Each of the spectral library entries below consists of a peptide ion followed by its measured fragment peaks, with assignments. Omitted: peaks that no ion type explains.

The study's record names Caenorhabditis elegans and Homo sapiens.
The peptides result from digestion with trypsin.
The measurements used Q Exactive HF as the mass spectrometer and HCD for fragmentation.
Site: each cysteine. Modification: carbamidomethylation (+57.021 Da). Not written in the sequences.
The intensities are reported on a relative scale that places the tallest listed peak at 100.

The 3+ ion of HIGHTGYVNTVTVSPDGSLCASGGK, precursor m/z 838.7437
MZ=187.108 intensity=23 id=y2-NH3
MZ=201.124 intensity=30 id=internal-TV
MZ=216.098 intensity=13 id=internal-NT
MZ=223.155 intensity=23 id=a2
MZ=251.150 intensity=14 id=b2
MZ=348.188 intensity=15 id=y4
MZ=383.684 intensity=18 id=b7^2+
MZ=419.224 intensity=23 id=y5
MZ=433.221 intensity=23 id=b8^2+
MZ=490.242 intensity=57 id=b9^2+
MZ=524.739 intensity=31 id=y11^2+
MZ=531.760 intensity=100 id=b10-H2O^2+
MZ=540.766 intensity=65 id=b10^2+
MZ=568.259 intensity=14 id=y12^2+
MZ=579.253 intensity=27 id=y6
MZ=581.291 intensity=14 id=b11-H2O^2+
MZ=631.818 intensity=62 id=b12-H2O^2+
MZ=659.312 intensity=18 id=y14-H2O^2+
MZ=692.335 intensity=14 id=y7
MZ=766.372 intensity=20 id=b7
MZ=836.397 intensity=31 id=y9
MZ=865.429 intensity=27 id=b8
MZ=951.428 intensity=19 id=y10
MZ=979.467 intensity=15 id=b9
MZ=1048.473 intensity=91 id=y11
MZ=1135.506 intensity=54 id=y12
MZ=1234.566 intensity=15 id=y13
MZ=1335.619 intensity=29 id=y14
Confidence: 0.99